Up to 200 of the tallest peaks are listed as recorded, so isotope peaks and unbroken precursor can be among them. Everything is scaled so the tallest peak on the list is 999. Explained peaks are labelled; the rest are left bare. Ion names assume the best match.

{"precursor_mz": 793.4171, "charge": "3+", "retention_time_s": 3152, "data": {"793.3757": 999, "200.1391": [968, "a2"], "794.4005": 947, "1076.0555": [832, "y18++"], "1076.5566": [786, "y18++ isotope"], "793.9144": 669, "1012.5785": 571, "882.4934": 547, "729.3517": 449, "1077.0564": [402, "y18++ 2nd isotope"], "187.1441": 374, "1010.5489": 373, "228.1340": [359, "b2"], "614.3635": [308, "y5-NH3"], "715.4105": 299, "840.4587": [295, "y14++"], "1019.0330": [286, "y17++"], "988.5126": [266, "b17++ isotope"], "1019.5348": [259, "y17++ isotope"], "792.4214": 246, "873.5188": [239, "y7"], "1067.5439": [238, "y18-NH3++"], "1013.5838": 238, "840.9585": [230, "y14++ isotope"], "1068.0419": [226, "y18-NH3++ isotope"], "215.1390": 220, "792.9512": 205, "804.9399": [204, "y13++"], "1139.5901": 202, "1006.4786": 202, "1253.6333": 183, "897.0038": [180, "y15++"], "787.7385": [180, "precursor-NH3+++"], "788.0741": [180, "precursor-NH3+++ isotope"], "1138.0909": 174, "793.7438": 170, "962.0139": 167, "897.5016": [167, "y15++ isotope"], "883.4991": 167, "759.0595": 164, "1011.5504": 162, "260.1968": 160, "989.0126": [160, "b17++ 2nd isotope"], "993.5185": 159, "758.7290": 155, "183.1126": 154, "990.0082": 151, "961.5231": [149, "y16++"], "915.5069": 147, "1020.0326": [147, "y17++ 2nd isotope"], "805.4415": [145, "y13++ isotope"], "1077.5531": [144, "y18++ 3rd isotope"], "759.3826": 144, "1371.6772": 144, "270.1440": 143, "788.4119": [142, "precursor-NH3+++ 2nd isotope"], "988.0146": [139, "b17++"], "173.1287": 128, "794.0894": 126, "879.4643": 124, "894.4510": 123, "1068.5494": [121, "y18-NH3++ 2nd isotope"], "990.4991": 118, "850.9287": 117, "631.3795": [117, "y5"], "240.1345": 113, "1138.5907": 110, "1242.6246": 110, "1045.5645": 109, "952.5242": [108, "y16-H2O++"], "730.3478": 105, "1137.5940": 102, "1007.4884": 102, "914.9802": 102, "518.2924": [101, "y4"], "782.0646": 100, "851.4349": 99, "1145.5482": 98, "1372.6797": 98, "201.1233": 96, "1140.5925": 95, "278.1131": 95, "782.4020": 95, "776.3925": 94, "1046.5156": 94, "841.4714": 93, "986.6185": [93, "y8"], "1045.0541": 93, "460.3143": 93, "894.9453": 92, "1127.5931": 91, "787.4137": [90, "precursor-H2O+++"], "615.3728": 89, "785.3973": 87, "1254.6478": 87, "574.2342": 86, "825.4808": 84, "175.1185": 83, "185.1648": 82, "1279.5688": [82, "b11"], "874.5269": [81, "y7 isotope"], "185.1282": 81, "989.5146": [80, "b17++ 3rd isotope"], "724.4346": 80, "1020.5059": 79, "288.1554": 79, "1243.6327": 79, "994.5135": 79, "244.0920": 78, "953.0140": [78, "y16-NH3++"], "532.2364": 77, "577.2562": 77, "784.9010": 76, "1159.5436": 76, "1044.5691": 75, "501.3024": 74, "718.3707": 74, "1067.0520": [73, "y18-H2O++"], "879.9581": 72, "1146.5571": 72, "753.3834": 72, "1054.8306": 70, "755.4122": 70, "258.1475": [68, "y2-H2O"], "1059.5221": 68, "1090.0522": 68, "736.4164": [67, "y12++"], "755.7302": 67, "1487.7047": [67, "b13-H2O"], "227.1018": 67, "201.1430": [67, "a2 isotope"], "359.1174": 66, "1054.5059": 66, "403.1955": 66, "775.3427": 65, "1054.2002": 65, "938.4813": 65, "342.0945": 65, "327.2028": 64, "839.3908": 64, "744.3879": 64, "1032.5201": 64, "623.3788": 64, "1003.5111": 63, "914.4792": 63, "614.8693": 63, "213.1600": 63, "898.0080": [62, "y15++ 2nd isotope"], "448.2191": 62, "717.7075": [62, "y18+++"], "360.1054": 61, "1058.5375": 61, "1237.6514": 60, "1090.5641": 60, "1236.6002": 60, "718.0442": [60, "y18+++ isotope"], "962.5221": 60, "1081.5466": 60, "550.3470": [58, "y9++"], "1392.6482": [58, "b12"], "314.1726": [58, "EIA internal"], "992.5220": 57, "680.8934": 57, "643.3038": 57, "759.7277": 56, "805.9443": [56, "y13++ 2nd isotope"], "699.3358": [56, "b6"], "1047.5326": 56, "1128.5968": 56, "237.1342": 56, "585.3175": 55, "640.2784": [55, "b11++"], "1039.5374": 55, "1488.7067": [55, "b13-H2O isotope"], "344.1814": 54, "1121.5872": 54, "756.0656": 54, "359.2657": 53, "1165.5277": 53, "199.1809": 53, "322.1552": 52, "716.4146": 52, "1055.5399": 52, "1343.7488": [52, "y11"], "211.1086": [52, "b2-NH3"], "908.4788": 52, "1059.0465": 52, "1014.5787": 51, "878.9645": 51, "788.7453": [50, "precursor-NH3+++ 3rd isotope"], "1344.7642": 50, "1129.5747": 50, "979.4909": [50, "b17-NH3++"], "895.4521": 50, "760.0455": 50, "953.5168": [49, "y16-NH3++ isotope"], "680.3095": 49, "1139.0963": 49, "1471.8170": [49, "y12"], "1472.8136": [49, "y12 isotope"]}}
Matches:
* NLNDEIAHQDELINKLNKEK, probability 0.99
Modified residues: none | Elemental formula: C101H168N30O36 | Calculated monoisotopic mass: 2377.2238 Da | Precursor mass error: +2.4 ppm | Matched intensity: 36% | Bonds covered: 14 of 19 | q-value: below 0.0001

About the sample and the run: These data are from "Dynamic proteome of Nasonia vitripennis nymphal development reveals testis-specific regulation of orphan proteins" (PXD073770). Species of origin: Nasonia vitripennis. Digestion: trypsin. Acquisition was done on Q Exactive HF.